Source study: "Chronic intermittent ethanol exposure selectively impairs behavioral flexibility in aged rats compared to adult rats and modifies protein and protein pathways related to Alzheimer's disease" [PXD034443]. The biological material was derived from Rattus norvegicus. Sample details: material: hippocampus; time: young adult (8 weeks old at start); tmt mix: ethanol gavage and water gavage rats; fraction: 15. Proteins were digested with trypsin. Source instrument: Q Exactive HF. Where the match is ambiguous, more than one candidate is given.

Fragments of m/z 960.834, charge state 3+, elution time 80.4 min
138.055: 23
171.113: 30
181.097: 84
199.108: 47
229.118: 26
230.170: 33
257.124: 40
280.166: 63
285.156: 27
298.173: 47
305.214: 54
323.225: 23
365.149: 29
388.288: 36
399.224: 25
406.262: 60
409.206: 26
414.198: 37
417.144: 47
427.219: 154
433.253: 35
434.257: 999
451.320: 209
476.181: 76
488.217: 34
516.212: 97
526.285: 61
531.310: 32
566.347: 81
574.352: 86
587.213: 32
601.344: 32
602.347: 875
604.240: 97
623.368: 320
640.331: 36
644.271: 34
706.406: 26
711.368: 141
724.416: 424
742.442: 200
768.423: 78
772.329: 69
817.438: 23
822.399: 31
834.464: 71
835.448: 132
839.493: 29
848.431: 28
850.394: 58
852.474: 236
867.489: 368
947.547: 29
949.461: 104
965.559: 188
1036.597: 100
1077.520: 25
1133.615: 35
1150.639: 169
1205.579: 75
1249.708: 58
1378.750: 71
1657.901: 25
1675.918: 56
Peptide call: (tmtpro)-EPAPC(triox)VQQPTVEVNALQTGDK(tmtpro)
Confidence in the match: fairly confident, 90%
Next best: none in contention
Modified residues: a TMTpro tag on the N-terminus, trioxidation on C5 and a TMTpro tag on K21
Formula: C110[13C]14H204N28[15N]4O43S
Theoretical neutral mass: 2879.4832 Da
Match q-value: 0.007
Protein: Breast carcinoma-amplified sequence 1 homolog (Bcas1, Q3ZB98)
Protein positions: 526-546
Organism: Rattus norvegicus
Precursor neutral mass: 2879.480 Da
Fragment ions: 451.32 (y1) | 566.35 (y2) | 623.37 (y3) | 724.42 (y4) | 852.47 (y5) | 965.56 (y6) | 1036.60 (y7) | 1150.64 (y8) | 1249.71 (y9) | 1378.75 (y10) | 1675.92 (y13) | 434.26 (b1) | 531.31 (b2) | 602.35 (b3) | 850.39 (b5) | 949.46 (b6) | 1077.52 (b7) | 1205.58 (b8) | 706.41 (y4-H2O) | 834.46 (y5-H2O) | 835.45 (y5-NH3) | 947.55 (y6-H2O) | 1133.62 (y8-NH3) | 1657.90 (y13-H2O) | 406.26 (a1) | 574.35 (a3) | 822.40 (a5) | 171.11 (PT-CO internal) | 181.10 (PT-H2O internal) | 199.11 (PT internal) | 229.12 (VE internal) | 257.12 (QQ internal) | 285.16 (VNA internal) | 414.20 (EVNA internal) | 417.14 (PAPC(triox) internal) | 427.22 (PTVE internal) | 476.18 (PC(triox)VQ internal) | 516.21 (PAPC(triox)V internal) | 526.29 (PTVEV internal) | 604.24 (PC(triox)VQQ internal) | 640.33 (PTVEVN internal) | 644.27 (PAPC(triox)VQ internal) | 305.21 (cleaved tag)